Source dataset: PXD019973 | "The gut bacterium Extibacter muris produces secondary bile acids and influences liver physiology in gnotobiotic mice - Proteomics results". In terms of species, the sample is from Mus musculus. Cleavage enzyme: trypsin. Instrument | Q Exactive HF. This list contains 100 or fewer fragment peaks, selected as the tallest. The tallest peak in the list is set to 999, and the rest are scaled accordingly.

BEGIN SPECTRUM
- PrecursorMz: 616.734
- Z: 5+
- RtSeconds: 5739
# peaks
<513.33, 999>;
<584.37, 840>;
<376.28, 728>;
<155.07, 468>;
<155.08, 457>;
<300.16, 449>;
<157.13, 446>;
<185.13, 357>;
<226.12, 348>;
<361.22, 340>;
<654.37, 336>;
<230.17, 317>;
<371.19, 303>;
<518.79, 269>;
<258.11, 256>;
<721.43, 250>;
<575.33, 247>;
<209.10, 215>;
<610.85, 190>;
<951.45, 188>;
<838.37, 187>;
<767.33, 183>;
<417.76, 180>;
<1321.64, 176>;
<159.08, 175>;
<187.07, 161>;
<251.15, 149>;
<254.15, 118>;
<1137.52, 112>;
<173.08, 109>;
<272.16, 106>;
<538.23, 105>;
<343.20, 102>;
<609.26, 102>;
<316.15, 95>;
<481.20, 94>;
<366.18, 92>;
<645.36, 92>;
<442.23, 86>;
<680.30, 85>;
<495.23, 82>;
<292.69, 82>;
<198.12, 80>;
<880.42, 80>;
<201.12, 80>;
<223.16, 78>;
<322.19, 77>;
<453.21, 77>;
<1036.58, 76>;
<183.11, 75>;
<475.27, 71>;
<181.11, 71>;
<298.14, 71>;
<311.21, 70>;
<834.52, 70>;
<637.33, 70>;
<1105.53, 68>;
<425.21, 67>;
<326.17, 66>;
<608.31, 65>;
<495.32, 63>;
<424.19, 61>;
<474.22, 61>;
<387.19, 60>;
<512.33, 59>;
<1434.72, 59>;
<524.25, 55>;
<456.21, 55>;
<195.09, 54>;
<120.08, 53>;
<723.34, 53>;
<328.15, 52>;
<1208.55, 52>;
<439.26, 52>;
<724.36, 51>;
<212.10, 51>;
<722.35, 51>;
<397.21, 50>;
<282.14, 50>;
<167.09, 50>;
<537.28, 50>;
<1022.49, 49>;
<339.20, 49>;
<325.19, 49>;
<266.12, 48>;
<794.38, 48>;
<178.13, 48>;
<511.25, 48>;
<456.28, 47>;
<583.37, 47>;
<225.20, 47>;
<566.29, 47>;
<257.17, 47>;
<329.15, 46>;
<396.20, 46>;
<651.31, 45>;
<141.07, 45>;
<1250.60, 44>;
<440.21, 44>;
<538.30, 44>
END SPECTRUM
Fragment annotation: 513.33 is y2, 584.37 is y3, 376.28 is y1, 155.08 is PG internal, 300.16 is b3, 157.13 is a2, 185.13 is b2, 226.12 is PGA internal, 361.22 is y4^2, 654.37 is y10^2, 230.17 is tag ion, 371.19 is b4, 518.79 is y7^2, 258.11 is ADA internal, 721.43 is y4, 575.33 is y8^2, 209.10 is HA internal, 610.85 is y9^2, 417.76 is y5^2, 1321.64 is b14, 159.08 is AS internal, 187.07 is AD internal, 251.15 is HL internal, 272.16 is a3, 343.20 is a4, 316.15 is LSD internal, 481.20 is HLDD internal, 366.18 is HLD internal, 645.36 is y10-18^2, 292.69 is y3^2, 201.12 is LS internal, 223.16 is HL-28 internal, 322.19 is LHA internal, 453.21 is SDLH internal, 1036.58 is y7, 183.11 is LS-18 internal, 475.27 is y6^2, 181.11 is HA-28 internal, 298.14 is LSD-18 internal, 834.52 is y5, 326.17 is DLP internal, 495.32 is y2-18, 387.19 is ALSD internal, 1434.72 is b15, 195.09 is GH internal, 282.14 is b3-18, 167.09 is GH-28 internal, 339.20 is LPGA internal, 266.12 is AGH internal, 257.17 is y2^2, 141.07 is AS-18 internal
Candidate: IADALASAAGHLDDLPGALSALSDLHAHK[TMT6plex], probability 0.99
Modified residues: a TMT 6/10/11-plex tag on K29
Elemental formula: C132[13C]4H220N37[15N]O43
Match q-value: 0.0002
Taxon: Mus musculus
Observed mass: 3078.634 Da